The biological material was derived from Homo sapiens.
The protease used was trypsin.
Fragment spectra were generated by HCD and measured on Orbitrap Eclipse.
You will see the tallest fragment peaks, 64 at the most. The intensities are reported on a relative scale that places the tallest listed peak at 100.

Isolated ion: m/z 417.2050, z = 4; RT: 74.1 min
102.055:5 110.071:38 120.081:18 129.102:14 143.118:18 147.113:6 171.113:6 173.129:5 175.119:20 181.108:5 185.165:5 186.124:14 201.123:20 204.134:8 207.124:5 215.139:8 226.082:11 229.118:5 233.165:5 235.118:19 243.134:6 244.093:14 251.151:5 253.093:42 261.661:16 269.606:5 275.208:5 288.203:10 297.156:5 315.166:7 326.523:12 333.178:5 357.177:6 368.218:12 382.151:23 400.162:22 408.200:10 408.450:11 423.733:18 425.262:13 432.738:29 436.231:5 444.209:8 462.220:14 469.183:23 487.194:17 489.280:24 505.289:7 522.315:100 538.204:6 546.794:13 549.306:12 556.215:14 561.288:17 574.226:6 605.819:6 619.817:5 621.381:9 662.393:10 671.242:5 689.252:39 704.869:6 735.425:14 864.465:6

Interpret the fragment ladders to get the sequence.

Precursor m/z = 417.2050, charge = 4+, neutral mass = 1664.791 Da.

We read the y series from the C-terminus, starting from water plus a proton (19.018):
y1 175.119: +156.101 = R
y2 288.203: +113.084 = L/I
y3 425.262: +137.059 = H
y4 522.315: +97.053 = P
y5 621.381: +99.066 = V
y6 735.425: +114.044 = N
y7 864.465: +129.040 = E
Remaining mass between the last y ion and MH+: 801.33 = a gap (residues unknown)

Starting from a proton (1.007), the b series reads from the N-terminus:
b2 253.093: +252.086 = a gap that may be D + H (this step gives no order)
b3 400.162: +147.069 = F
b4 487.194: +87.032 = S
b5 574.226: +87.032 = S
b6 689.252: +115.026 = D

Between the cleavages of b 689.252 and y 864.465, by the precursor mass: 113.09 = L/I

Together the steps give {252.086}FSSDLENVPHLR, with each open stretch written as its mass. L is written for L/I.

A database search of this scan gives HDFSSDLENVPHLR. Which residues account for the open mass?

252.086 Da is HD, whose residues add up to 252.086.
Whole peptide: calculated 1664.791 Da, measured 1664.791.

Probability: 0.99
Identified fragments: {"imm(E)": 102.06, "imm(H)": 110.07, "imm(F)": 120.08, "y1": 175.12, "int. DL-CO": 201.12, "int. PH-CO": 207.12, "int. LE-CO": 215.14, "int. EN-H2O": 226.08, "int. DL": 229.12, "int. PH": 235.12, "int. LE": 243.13, "int. EN": 244.09, "int. HL": 251.15, "b2": 253.09, "y4(2+)": 261.66, "y2": 288.20, "y8(3+)": 326.52, "int. LEN": 357.18, "y6(2+)": 368.22, "b3-H2O": 382.15, "b3": 400.16, "y7-H2O(2+)": 423.73, "y3": 425.26, "y7(2+)": 432.74, "b4-H2O": 469.18, "b4": 487.19, "y8(2+)": 489.28, "y4-NH3": 505.29, "y4": 522.32, "y9(2+)": 546.79, "b5-H2O": 556.22, "b5": 574.23, "y5": 621.38, "b6-H2O": 671.24, "b6": 689.25, "y6": 735.43, "y7": 864.47}